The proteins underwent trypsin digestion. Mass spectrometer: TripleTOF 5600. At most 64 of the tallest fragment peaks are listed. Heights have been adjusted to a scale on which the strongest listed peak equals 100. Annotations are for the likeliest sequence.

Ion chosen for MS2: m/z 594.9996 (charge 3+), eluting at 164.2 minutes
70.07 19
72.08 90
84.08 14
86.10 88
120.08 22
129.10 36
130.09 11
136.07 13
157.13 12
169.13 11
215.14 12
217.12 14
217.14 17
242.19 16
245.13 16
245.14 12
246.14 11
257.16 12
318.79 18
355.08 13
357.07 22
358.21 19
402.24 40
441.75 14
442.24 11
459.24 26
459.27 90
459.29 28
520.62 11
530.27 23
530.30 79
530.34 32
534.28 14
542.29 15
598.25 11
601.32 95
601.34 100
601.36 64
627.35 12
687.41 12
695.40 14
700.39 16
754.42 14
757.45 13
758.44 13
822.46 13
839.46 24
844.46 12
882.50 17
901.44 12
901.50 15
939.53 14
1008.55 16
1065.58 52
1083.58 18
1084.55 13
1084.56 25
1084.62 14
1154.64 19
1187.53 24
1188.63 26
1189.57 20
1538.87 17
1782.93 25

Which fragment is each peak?
402.24 [y4], 459.27 [y5 +G], 530.30 [y6 +A], 601.34 [y7 +A], 700.39 [y8 +V], 757.45 [y9 +G], 844.46 [y10 +S], 901.50 [y11 +G], 1538.87 [y17], 245.13 [b2 +IM], 358.21 [b3 +L], 882.50 [b8], 441.75 [b8(2+)], 939.53 [b9 +G], 1083.58 [b11 +SG], 542.29 [b11(2+)], 627.35 [b13(2+) +VA], 257.16 [y2-17], 442.24 [y5-17], 1008.55 [b10-18], 1065.58 [b11-18], 217.14 [a2], 242.19 [internal LK], 70.07 [imm(P)], 72.08 [imm(V)], 84.08 [imm(K-17)], 86.10 [imm(L/I)]

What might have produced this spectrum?
1. IMLKPAVEGSGVAAGGAVR (0.99)